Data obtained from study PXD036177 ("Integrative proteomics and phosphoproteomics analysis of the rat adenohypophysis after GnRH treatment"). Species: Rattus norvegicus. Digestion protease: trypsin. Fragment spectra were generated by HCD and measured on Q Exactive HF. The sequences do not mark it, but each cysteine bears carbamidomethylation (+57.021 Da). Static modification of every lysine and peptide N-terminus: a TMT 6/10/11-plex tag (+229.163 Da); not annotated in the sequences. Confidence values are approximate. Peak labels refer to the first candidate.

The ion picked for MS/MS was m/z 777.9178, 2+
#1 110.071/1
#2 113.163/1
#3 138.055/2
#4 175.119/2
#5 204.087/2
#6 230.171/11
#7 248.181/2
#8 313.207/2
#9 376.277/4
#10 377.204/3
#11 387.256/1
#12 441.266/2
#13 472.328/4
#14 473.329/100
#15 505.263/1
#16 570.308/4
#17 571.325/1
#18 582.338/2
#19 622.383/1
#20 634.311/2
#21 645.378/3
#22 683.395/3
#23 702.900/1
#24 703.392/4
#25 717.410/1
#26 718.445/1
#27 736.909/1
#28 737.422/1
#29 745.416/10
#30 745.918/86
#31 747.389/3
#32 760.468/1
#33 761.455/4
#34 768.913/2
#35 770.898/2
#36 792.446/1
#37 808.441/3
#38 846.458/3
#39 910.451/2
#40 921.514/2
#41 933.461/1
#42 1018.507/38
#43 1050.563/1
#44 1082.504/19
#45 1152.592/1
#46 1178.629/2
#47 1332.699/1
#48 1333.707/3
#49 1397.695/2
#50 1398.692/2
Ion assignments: 376.277 is y(1), 473.329 is y(2), 645.378 is y(4), 808.441 is y(5), 921.514 is y(6), 1050.563 is y(7), 1178.629 is y(8), 377.204 is b(1), 505.263 is b(2), 634.311 is b(3), 747.389 is b(4), 910.451 is b(5), 1082.504 is b(7), 571.325 is y(3)-17, 441.266 is b(2)-64, 570.308 is b(3)-64, 683.395 is b(4)-64, 846.458 is b(5)-64, 1018.507 is b(7)-64, 745.918 is precursor-64(2+), 768.913 is precursor-18(2+), 230.171 is whole tag
Top candidate: M[Oxidation]QELYGDPK
Reliability: confident
Also possible: none close
Elemental formula: C63[13C]8H113N13[15N]2O21S
Calculated monoisotopic mass: 1553.8165 Da
Mass error: +2.9 ppm
Intensity explained: 83%
From protein: 17S U2 SnRNP complex component HTATSF1 (Htatsf1, A6KSQ2)
Species: Rattus norvegicus
Stretches of unproven order: G6-D7